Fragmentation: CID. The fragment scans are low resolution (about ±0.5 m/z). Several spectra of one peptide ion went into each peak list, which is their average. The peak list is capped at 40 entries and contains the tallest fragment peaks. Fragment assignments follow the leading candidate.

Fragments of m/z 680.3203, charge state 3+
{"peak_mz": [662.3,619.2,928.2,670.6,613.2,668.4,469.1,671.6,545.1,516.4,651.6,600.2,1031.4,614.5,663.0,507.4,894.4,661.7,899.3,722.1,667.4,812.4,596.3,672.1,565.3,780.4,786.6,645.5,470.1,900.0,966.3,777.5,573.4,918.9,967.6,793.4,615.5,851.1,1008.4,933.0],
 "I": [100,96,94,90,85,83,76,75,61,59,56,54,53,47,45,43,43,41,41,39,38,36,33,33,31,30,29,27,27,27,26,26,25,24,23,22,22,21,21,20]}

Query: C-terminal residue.
Residue: arginine (R).

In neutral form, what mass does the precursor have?
Take the m/z, subtract 1.00728, multiply what remains by 3, and you get 2037.939 Da.

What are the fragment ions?
565.3 y4, 793.4 y6 +DI, 894.4 y7 +T, 1031.4 y8 +H, 614.5 y10++ +PV, 722.1 y12++ +TN, 786.6 y13++ +E, 851.1 y14++ +E, 899.3 y15++ +P, 600.2 y15+++, 928.2 y16++ +G, 619.2 y16+++, 651.6 y17+++ +P, 812.4 b8, 1008.4 b10 +PV, 573.4 b11++ +H, 933.0 b17++, 777.5 y13-H2O++, 918.9 y16-H2O++, 967.6 y17-H2O++

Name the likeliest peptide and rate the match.
SPGPEETNPVHTDIFQDR
Reliability: firm, 99%

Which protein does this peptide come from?
Fractalkine (Cx3cl1, O55145), residues 257 to 274.

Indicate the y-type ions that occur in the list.
y4, y6, y7, y8, y10, y12, y13, y14, y15, y16 and y17.

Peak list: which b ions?
b8, b10, b11 and b17.